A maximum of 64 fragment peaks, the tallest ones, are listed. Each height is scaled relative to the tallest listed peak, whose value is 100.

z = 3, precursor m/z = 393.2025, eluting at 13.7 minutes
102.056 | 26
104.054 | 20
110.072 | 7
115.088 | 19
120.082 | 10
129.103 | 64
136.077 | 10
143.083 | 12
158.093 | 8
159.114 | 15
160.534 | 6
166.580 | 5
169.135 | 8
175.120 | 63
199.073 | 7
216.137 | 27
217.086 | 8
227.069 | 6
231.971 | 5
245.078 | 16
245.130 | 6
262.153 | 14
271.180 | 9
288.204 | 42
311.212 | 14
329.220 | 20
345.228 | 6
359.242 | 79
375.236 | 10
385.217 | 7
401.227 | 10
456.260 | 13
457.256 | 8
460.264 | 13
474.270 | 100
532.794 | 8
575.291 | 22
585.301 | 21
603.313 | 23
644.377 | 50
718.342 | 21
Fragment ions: 175.120 (y1 +R), 288.204 (y2 +L), 359.242 (y3 +A), 474.270 (y4 +D), 603.313 (y5 +E), 718.342 (y6 +D), 216.137 (b2 +SK), 329.220 (b3 +L), 460.264 (b4 +M), 575.291 (b5 +D), 158.093 (y1-NH3), 271.180 (y2-NH3), 456.260 (y4-H2O), 585.301 (y5-H2O), 311.212 (b3-H2O), 227.069 (internal-DE-H2O), 245.078 (internal-DE), 102.056 (imm. E), 104.054 (imm. M)
Sequence: SKLMDEDALR [almost certain]
Theoretical neutral mass: 1176.5809 Da
Precursor error: +4.1 ppm
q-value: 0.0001
Protein match: Bifunctional protein PyrR (pyrR, A0A8S0X6W9)
Residues: 7-16
Taxon: Acididesulfobacillus acetoxydans
Neutral mass: 1176.586 Da

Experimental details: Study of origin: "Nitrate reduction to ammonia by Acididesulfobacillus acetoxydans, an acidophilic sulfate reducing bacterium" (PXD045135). Species of origin: Acididesulfobacillus acetoxydans. Conditions of this sample: strain: DSM 29876; material: cells; medium: anoxic basal medium with glycerol and yeast extract; time: mid-exponential phase; treatment: sulfate as electron acceptor (20 mM sulfate). Digestion protease: trypsin. Instrument = Orbitrap Exploris 480; fragmentation = HCD.